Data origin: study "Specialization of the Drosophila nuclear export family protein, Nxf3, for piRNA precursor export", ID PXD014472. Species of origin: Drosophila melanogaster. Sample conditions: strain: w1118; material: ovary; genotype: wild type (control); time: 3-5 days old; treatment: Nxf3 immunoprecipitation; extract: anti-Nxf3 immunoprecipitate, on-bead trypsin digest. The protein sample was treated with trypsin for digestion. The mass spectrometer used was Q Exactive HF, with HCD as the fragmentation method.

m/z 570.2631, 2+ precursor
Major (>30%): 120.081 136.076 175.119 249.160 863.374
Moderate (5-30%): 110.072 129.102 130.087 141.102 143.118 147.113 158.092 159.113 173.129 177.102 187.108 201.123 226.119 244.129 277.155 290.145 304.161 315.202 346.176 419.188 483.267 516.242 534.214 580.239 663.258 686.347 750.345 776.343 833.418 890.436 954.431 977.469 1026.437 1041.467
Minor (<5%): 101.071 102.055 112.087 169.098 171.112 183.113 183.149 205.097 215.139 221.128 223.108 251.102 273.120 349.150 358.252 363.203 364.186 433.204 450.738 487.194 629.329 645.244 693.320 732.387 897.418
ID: LYSLEDEDR (secure)
Modified residues: none | Molecular formula: C48H74N12O20 | Calculated monoisotopic mass: 1138.5142 Da | Error: -2.3 ppm | Bonds covered: 8 of 8 | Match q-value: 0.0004 | Observed mass: 1138.512 Da | Order taken from the database: none
Peak assignments: imm. E (102.06); imm. R-NH3 (112.09); imm. Y (136.08); y1-NH3 (158.09); int. SL-CO (173.13); y1 (175.12); int. SL-H2O (183.11); int. SL (201.12); int. YS-CO (223.11); a2 (249.16); int. YS (251.10); y2-NH3 (273.12); b2 (277.16); y2 (290.15); b3-H2O (346.18); b3 (364.19); y3 (419.19); y4 (534.21); y5-H2O (645.24); y5 (663.26); y6 (776.34); y7 (863.37); y8 (1026.44)